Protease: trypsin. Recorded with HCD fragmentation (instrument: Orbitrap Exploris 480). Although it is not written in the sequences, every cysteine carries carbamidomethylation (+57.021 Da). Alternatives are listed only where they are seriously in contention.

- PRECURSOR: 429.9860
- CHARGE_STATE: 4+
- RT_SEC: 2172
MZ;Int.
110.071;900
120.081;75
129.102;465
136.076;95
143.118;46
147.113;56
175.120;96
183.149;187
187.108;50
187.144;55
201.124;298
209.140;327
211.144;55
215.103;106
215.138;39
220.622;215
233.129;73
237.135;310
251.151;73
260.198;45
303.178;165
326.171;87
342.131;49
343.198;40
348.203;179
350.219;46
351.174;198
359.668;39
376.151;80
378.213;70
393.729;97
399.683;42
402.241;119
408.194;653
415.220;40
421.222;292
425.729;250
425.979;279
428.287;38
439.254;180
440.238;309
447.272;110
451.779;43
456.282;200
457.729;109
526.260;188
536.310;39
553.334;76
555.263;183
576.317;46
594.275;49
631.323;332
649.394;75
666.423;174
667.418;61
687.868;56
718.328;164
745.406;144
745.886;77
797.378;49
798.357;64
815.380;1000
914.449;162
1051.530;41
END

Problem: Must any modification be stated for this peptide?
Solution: Modifications to report: none.

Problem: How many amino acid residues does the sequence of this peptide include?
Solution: Residues: 14.

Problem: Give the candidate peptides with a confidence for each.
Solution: KVDIPLHVPYDHQR 99%

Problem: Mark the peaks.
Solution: 110.071 -> imm(H), 136.076 -> imm(Y), 175.120 -> y1, 187.108 -> int VD-28, 209.140 -> int HV-28, 211.144 -> b2-17, 215.103 -> int VD, 220.622 -> y3^2+, 237.135 -> int HV, 251.151 -> int LH, 303.178 -> y2, 326.171 -> b3-17, 343.198 -> b3, 348.203 -> int PLH, 350.219 -> int LHV, 351.174 -> y8^3+, 359.668 -> y5^2+, 376.151 -> int PYD, 393.729 -> b7-17^2+, 399.683 -> y6-17^2+, 402.241 -> b7^2+, 408.194 -> y6^2+, 421.222 -> y10^3+, 425.729 -> parent-17^4+, 425.979 -> parent-17^4+ iso1, 428.287 -> a4, 439.254 -> b4-17, 440.238 -> y3, 447.272 -> int PLHV, 451.779 -> b8^2+, 456.282 -> b4, 457.729 -> y7^2+, 526.260 -> y8^2+, 536.310 -> b5-17, 553.334 -> b5, 555.263 -> y4, 631.323 -> y10^2+, 649.394 -> b6-17, 666.423 -> b6, 687.868 -> y11^2+, 718.328 -> y5, 798.357 -> y6-17, 815.380 -> y6, 914.449 -> y7

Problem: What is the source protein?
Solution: Platelet-derived growth factor receptor beta (Pdgfrb, P05622), residues 163 to 176.

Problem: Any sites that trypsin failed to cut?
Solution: 1, namely after K1.